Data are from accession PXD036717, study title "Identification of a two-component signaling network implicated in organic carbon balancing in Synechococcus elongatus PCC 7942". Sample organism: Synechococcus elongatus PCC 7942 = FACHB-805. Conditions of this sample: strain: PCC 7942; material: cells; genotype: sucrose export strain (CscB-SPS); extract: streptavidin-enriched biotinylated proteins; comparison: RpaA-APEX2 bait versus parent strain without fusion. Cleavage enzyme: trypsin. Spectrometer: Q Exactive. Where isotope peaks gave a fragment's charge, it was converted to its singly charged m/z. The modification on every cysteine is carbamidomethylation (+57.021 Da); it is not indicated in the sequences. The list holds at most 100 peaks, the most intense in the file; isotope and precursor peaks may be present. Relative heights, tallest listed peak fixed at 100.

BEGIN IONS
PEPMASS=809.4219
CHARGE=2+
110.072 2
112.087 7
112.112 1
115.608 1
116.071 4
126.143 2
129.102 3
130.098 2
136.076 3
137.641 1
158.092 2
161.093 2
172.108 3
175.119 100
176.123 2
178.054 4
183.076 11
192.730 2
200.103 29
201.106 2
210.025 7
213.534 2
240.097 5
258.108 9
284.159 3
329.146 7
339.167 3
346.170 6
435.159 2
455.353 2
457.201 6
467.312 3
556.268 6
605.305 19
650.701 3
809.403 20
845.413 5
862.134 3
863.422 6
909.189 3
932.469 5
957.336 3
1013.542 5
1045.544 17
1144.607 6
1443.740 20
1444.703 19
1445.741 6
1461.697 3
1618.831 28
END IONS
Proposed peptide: AQEQVLSTRPFADR - 90%
Modified residues: none; Elemental formula: C69H112N22O23; Calculated mass: 1616.8271 Da; Precursor mass error: +1.3 ppm; Matched intensity: 64%; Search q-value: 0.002; Order not shown by the fragments: A1-Q2, L6-R9, P10-D13
Fragment assignments: [(175.119, "y1+ +R"), (605.305, "y5+"), (200.103, "b2+ +AQ"), (329.146, "b3+ +E"), (457.201, "b4+ +Q"), (556.268, "b5+ +V"), (1013.542, "b9+"), (1443.740, "b13+"), (158.092, "y1-NH3+"), (845.413, "y7-NH3+"), (932.469, "y8-NH3+"), (1045.544, "y9-NH3+"), (1144.607, "y10-NH3+"), (183.076, "b2-NH3+"), (172.108, "a2+"), (240.097, "internal-QE-H2O"), (258.108, "internal-QE"), (112.087, "Imm-R-NH3"), (176.123, "y1+ isotope"), (201.106, "b2+ isotope")]